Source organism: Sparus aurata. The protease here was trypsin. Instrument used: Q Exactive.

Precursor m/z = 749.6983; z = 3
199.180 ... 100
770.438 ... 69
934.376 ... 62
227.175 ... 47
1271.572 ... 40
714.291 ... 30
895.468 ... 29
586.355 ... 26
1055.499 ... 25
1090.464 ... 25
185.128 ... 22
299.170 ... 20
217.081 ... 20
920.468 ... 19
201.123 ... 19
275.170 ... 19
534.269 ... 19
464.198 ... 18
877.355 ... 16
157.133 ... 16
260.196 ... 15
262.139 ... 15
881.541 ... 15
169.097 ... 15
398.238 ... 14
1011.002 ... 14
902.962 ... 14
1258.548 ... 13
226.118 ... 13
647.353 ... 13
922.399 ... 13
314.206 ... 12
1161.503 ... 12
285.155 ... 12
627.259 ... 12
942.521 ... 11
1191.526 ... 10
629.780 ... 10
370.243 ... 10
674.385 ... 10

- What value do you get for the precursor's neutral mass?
  First m/z − 1.00728, then × 3: 2246.073 Da.

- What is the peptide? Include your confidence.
  * IANVLYVESPAGVGYSYSDDK: 99%

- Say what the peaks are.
    934.376 y_8
  714.291 y_6
  1090.464 y_10
  185.128 b_2
  299.170 b_3
  464.198 y_4
  877.355 y_7
  157.133 a_2
  262.139 y_2
  398.238 b_4
  1258.548 y_12
  226.118 PAG internal
  1161.503 y_11
  285.155 ANV internal
  627.259 y_5
  629.780 y_12²⁺
  370.243 a_4
  674.385 b_6
Probably mixed in: LLSEC[Carbamidomethyl]FTLC[Carbamidomethyl]VGAK, 2+, precursor 749.37. Ions: b_2 227.175, y_3 275.170, b_3 314.206, y_5 534.269, y_6 647.353, y_8 895.468, y_9 1055.499, y_11 1271.572